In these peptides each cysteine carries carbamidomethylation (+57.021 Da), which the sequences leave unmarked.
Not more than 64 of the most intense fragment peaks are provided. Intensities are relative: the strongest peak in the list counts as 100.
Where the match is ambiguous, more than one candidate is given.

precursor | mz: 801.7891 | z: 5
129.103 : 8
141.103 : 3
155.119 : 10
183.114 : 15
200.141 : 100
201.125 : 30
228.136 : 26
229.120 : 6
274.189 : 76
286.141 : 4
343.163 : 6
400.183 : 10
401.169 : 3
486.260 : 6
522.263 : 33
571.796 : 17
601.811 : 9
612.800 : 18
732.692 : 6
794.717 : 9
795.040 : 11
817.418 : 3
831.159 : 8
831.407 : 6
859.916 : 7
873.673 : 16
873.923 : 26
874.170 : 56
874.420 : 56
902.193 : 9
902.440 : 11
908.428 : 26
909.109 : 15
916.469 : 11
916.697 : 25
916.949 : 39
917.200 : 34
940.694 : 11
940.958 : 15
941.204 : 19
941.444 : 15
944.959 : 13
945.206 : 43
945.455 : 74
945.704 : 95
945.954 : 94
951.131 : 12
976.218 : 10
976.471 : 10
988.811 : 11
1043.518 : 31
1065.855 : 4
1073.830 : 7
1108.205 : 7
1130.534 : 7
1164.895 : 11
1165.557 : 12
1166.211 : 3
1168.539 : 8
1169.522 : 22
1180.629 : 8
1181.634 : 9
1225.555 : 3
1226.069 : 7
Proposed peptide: NIDGIGDQEVIKPEN[+0.9840]GEHQDSTLKEDVPEQGKDDVR 0.65; NIDGIGDQ[+0.9840]EVIKPENGEHQDSTLKEDVPEQGKDDVR 0.10; NIDGIGDQEVIKPENGEHQ[+0.9840]DSTLKEDVPEQGKDDVR 0.10
Protein: Putative E3 ubiquitin-protein ligase UBR7 (UBR7, Q8N806) | Residues: 214-249 | Organism: Homo sapiens | Neutral mass: 4003.909 Da
Identified fragments, taking the likeliest candidate:
200.141  a2
228.136  b2
274.189  y2
286.141  int(IDG)
343.163  b3
400.183  b4
486.260  int(LKED)
522.263  y9^2
571.796  y10^2
732.692  y19^3
794.717  y21^3
817.418  y7
908.428  y24^3
951.131  y25^3
988.811  y26^3
1043.518  y9
1164.895  y31^3

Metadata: organism=Homo sapiens. Digest: trypsin. Fragmentation by HCD.